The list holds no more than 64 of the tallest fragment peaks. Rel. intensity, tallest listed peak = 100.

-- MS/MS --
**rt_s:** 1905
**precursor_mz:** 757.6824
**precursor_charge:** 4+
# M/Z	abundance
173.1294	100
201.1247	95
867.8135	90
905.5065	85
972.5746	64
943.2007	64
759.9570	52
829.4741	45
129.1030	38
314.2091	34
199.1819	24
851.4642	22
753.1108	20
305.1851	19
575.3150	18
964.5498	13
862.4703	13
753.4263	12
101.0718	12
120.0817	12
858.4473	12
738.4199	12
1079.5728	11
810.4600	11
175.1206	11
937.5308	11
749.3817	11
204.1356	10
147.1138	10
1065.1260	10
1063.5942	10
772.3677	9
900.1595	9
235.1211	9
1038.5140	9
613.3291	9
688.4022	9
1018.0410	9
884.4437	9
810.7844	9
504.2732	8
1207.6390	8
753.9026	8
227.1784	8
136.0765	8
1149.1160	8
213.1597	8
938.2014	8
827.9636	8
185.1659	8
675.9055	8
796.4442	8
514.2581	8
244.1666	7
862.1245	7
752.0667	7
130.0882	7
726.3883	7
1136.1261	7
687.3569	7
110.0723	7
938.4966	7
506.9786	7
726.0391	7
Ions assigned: y1 = 147.1138, y2 = 204.1356, y3 = 305.1851, y15++ = 759.9570, y15+++ = 506.9786, y19++ = 972.5746, y21++ = 1065.1260, y22+++ = 753.1108, y24+++ = 810.4600, y25+++ = 829.4741, y26+++ = 867.8135, y27+++ = 905.5065, y28+++ = 943.2007, b2 = 201.1247, b3 = 314.2091, y1-H2O = 129.1030, y1-NH3 = 130.0882, a2 = 173.1294, p-NH3++++ = 753.4263, int VI-CO = 185.1659, int IL-CO = 199.1819, int VI = 213.1597, int IL = 227.1784, imm(Q) = 101.0718
Proposed peptide: TVILDGGDQGKPQTVPAGPARPLEVLLTGK (0.90)
Chemical formula: C134H227N37O42; Calculated mass: 3026.6764 Da; Precursor mass error: +7.9 ppm; Share of listed intensity explained: 69%; Bonds covered: 12 of 29; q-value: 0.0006; Protein match: DNA topoisomerase (ATP-hydrolyzing) (DEACI_2840, A0A8S0X065); Protein positions: 484-513; Species: Acididesulfobacillus acetoxydans; Order taken from the database: T1-V2, G7-D8, G10-K11, P12-V15, P16-L27

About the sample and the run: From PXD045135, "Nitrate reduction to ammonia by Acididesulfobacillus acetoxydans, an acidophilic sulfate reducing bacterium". Taxonomy: Acididesulfobacillus acetoxydans. Sample details: strain: DSM 29876; material: cells; medium: anoxic basal medium with glycerol and yeast extract; time: mid-exponential phase; treatment: nitrate as electron acceptor (20 mM nitrate). The sample was digested using trypsin. For these measurements the instrument was Orbitrap Exploris 480 and fragmentation was done by HCD.